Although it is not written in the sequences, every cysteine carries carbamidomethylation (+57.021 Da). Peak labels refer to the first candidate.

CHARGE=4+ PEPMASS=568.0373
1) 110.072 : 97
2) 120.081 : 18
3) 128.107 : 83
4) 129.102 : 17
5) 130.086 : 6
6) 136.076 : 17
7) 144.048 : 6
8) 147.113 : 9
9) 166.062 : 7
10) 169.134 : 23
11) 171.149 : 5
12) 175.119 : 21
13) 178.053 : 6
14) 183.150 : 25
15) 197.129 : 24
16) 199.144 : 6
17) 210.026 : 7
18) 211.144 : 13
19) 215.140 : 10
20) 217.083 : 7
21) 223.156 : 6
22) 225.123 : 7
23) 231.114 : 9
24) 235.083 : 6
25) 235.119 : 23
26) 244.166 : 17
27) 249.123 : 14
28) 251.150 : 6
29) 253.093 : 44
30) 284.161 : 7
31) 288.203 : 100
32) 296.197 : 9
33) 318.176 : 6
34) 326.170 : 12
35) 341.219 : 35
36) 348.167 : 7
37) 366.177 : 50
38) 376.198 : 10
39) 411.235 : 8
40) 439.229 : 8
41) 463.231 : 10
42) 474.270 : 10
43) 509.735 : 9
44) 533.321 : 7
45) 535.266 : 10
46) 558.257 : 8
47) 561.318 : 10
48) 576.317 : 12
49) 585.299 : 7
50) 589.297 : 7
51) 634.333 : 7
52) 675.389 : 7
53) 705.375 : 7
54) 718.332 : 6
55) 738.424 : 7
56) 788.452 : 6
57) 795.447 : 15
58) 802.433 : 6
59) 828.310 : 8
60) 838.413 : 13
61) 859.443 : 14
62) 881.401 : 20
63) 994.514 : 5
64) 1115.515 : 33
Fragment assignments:
  175.119 y1
  288.203 y2
  474.270 y4
  589.297 y5
  718.332 y6
  881.401 y7
  509.735 y8^2+
  1115.515 y9
  558.257 y9^2+
  838.413 y14^2+
  225.123 b2-H2O
  326.170 b3-H2O
  576.317 b5-H2O
  128.107 a1
  215.140 a2
  183.150 PI-CO internal
  211.144 PI internal
  223.156 LH-CO internal
  235.119 HP internal
  251.150 LH internal
  439.229 STLH internal
  561.318 PIVNH internal
  110.072 H immonium
  136.076 Y immonium
Leading candidate: (ac)-LSTLHPIVNHPHYEDADLR
Conf.: confident
Chemical formula: C101H153N29O31; Monoisotopic mass: 2268.1287 Da; Mass error: -3.8 ppm; Cleavages seen: 9 of 18; Protein's organism: Homo sapiens
Likely interfering peptide: DHIPITDSPVVVQQHM(ox)LPPK, charge 4, m/z 567.55; its peaks: y1 147.113, y2 244.166, b2 253.093, y3 341.219, b3 366.177, b4 463.231, y8 994.514

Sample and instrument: Derived from Homo sapiens. The sample: material: ejaculated spermatozoa. The digesting enzyme was trypsin. Fragmentation by HCD.